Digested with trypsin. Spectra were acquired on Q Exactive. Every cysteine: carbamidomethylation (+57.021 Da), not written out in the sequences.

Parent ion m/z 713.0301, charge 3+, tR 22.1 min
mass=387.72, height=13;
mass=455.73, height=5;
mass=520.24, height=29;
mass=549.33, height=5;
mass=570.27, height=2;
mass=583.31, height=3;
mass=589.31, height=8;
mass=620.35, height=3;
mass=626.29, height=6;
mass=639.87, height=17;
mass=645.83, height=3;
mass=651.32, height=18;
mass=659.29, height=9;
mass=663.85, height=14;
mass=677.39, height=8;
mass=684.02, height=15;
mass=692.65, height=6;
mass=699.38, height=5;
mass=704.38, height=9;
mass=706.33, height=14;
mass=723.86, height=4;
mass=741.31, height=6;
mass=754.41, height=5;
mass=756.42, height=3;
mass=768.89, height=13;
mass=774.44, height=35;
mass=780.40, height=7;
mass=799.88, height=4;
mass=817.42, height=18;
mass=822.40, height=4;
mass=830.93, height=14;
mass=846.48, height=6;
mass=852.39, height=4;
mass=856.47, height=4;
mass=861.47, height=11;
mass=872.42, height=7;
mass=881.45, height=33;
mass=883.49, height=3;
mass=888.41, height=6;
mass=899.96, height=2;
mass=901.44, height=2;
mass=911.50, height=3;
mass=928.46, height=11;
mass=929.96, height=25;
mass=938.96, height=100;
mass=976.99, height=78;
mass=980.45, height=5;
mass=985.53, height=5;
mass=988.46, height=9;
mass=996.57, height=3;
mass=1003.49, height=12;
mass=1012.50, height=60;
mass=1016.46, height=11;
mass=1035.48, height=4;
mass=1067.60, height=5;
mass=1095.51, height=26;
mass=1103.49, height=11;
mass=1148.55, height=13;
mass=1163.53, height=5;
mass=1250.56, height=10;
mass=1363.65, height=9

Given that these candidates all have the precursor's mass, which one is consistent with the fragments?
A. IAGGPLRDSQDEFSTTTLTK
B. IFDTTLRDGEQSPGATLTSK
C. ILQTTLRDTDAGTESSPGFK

Answer: B, IFDTTLRDGEQSPGATLTSK. The matched b and y ions number 2 for A, 14 for B and 2 for C.

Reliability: confident
Explained peaks: 387.72 = y8 2+ | 549.33 = y5 | 620.35 = y6 | 677.39 = y7 | 723.86 = y14 2+ | 756.42 = y8-H2O | 774.44 = y8 | 780.40 = y15 2+ | 830.93 = y16 2+ | 861.47 = y9 | 881.45 = y17 2+ | 929.96 = y18-H2O 2+ | 938.96 = y18 2+ | 1003.49 = y19-H2O 2+ | 1012.50 = y19 2+ | 1148.55 = b10 | 1363.65 = b12